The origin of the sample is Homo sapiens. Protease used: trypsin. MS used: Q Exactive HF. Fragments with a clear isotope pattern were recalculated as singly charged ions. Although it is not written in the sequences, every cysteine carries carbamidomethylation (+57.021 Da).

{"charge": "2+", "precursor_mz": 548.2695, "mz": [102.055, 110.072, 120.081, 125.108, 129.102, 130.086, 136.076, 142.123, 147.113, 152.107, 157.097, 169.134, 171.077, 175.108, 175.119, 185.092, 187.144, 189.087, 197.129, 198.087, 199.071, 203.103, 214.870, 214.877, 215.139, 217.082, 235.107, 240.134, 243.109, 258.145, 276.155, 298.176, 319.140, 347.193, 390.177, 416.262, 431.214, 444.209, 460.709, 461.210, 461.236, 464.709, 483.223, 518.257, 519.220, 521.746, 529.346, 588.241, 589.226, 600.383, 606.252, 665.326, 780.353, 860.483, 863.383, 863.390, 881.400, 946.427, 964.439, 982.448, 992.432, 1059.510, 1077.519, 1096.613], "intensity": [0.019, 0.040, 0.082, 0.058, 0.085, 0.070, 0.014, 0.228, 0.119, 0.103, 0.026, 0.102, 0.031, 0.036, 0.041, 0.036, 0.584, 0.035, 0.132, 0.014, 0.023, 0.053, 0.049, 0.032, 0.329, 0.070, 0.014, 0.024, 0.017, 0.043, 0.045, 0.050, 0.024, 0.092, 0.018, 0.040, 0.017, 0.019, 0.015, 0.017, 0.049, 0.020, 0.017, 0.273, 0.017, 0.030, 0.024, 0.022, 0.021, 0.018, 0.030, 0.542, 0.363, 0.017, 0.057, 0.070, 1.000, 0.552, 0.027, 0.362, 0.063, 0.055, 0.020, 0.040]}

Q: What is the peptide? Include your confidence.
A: {"LTTDFGNAEK": "99%"}

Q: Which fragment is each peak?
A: 102.055 imm(E), 120.081 imm(F), 129.102 y1-H2O, 130.086 y1-NH3, 147.113 y1, 175.108 TT-CO internal, 185.092 TT-H2O internal, 187.144 a2, 189.087 TD-CO internal, 197.129 b2-H2O, 199.071 TD-H2O internal, 203.103 TT internal, 215.139 b2, 217.082 TD internal, 243.109 GNA internal, 258.145 y2-H2O, 276.155 y2, 298.176 b3-H2O, 319.140 FGN internal, 347.193 y3, 390.177 FGNA internal, 431.214 b4, 444.209 y4-NH3, 461.236 y4, 518.257 y5, 665.326 y6, 780.353 y7, 863.390 y8-H2O, 881.400 y8, 964.439 y9-H2O, 982.448 y9

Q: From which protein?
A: Transferrin receptor protein 1 (TFRC, P02786), residues 656 to 665.

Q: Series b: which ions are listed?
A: b2 and b4.

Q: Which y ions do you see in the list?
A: y1, y2, y3, y4, y5, y6, y7, y8 and y9.

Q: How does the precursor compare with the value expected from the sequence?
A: Calc. m/z 548.2695, error 0.0 ppm.